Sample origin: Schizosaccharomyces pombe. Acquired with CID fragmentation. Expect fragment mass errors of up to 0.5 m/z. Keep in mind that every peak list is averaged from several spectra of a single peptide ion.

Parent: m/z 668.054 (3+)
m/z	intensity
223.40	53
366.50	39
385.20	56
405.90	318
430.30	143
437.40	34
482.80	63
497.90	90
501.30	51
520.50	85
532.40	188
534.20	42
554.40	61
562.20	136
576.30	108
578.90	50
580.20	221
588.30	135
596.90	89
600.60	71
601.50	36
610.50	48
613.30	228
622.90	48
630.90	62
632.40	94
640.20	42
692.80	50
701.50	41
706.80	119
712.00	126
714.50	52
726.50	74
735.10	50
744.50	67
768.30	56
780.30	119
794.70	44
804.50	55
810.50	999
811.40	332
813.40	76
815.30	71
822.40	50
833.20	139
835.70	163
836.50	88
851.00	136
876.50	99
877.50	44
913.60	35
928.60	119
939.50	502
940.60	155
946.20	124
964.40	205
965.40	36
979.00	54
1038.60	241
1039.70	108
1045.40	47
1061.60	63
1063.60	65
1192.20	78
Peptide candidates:
- SYDTISLAIVEPIVAVLAK	very strong, 99%
Molecular formula: C93H156N20O28
Theoretical neutral mass: 2001.1398 Da
Matched intensity: 60%
Cleavages seen: 10 of 18
From protein: Uncharacterized protein C4.03c (SPBC4.03c, Q9USS7)
Residues: 618-636
Taxon: Schizosaccharomyces pombe
Residues the ladder does not order: S1-Y2, D3-I5, S6-L7, P12-V14, V16-A18
Ions assigned:
mz,ion
810.50,y(8)
939.50,y(9)
811.40,y(8)+i
405.90,y(8)^2
1038.60,y(10)
580.20,b(5)
964.40,b(9)
532.40,b(10)^2
940.60,y(9)+i
430.30,y(4)
562.20,b(5)-H2O
712.00,y(14)^2
780.30,b(7)
928.60,b(18)^2
1039.70,y(10)+i
576.30,y(11)^2
876.50,y(17)^2
596.90,b(11)^2
1063.60,b(10)
482.80,b(9)^2
501.30,y(5)
692.80,b(13)-H2O^2
965.40,b(9)+i